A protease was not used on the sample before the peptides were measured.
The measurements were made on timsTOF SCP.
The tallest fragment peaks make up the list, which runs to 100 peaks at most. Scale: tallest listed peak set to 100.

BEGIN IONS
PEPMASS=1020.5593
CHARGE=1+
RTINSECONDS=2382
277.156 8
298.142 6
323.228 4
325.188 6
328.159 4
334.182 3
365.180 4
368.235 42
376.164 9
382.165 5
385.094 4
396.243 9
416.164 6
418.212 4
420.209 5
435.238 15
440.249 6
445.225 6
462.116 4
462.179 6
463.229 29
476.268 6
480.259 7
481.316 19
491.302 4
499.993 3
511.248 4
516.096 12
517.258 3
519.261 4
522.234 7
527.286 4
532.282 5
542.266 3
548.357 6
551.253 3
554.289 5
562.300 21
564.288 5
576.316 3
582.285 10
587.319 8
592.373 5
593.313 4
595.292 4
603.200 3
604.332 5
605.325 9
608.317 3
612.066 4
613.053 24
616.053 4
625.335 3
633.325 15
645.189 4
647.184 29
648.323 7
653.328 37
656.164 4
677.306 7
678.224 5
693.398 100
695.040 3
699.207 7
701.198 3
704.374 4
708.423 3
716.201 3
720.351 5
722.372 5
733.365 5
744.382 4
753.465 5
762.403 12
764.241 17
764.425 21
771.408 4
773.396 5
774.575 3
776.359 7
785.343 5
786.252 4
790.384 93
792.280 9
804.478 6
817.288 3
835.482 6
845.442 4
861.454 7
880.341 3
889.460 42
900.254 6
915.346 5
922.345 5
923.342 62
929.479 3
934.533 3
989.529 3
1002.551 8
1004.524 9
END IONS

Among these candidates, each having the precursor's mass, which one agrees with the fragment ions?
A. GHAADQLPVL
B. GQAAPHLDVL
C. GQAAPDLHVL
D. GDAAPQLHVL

Answer: C, GQAAPDLHVL. Matches (b and y ions) = 2 for A, 6 for B, 9 for C and 5 for D.

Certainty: almost certain
Ions assigned: 328.159: b4, 368.235: y3, 463.229: internal-PDLH, 481.316: y4, 522.234: b6-18, 562.300: internal-PDLHV, 625.335: a7, 653.328: b7, 693.398: y6, 762.403: a8, 764.425: y7, 790.384: b8, 835.482: y8, 861.454: a9, 889.460: b9, 1002.551: p-18